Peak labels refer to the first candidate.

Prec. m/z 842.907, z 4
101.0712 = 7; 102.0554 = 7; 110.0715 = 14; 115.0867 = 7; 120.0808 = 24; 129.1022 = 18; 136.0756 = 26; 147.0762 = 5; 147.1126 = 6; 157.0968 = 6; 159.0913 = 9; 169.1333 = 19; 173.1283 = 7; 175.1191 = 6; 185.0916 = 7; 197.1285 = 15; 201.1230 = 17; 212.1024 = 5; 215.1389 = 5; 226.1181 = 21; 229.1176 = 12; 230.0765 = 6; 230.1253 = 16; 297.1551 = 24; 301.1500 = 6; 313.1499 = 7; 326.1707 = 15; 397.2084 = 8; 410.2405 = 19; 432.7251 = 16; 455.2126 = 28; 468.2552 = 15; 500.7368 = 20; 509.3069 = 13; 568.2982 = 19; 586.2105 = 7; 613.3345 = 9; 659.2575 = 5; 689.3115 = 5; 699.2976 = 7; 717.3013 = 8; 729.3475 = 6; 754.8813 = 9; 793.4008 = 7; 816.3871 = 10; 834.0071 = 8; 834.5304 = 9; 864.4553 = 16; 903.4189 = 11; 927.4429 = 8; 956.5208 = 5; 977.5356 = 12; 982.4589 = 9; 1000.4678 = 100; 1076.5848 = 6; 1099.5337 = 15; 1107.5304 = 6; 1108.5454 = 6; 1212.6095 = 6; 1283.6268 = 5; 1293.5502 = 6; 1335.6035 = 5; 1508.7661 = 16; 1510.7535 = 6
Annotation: 147.1126 = y1 +K, 468.2552 = y4 +PHS, 729.3475 = y7 +SSS, 816.3871 = y8 +S, 903.4189 = y9 +S, 1000.4678 = y10 +P, 500.7368 = y10^2+, 1099.5337 = y11 +V, 1212.6095 = y12 +L, 1508.7661 = y15 +PQA, 754.8813 = y15^2+, 717.3013 = b8, 1293.5502 = b13, 129.1022 = y1-H2O, 226.1181 = y4-NH3^2+, 313.1499 = y6-NH3^2+, 982.4589 = y10-H2O, 586.2105 = b7-H2O, 699.2976 = b8-H2O, 147.0762 = a2, 689.3115 = a8, 157.0968 = internal PS-CO, 169.1333 = internal PV-CO, 173.1283 = internal SL-CO, 185.0916 = internal PS, 197.1285 = internal PV, 201.1230 = internal SL, 229.1176 = internal VE, 230.0765 = internal ND, 297.1551 = internal PQA, 326.1707 = internal PVE, 410.2405 = internal LPQA, 455.2126 = internal PVEE, 509.3069 = internal PQALV, 568.2982 = internal PVEEL, 101.0712 = Imm-Q, 102.0554 = Imm-E, 110.0715 = Imm-H, 120.0808 = Imm-F
Possible identities: {"SSDGADALFNDSLPVEELPQALVPSSSSSPHSK": 0.90}
Modified residues: none
Molecular formula: C144H226N38O55
Explained intensity: 72%
Bond coverage: 11 of 32
From protein: IP09819p (Dmel\CG15602, Q4QQ70)
Residues: 89-121
Taxon: Drosophila melanogaster

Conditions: The analysed material came from Drosophila melanogaster. Protease: trypsin. MS instrument: Q Exactive | fragmentation: HCD.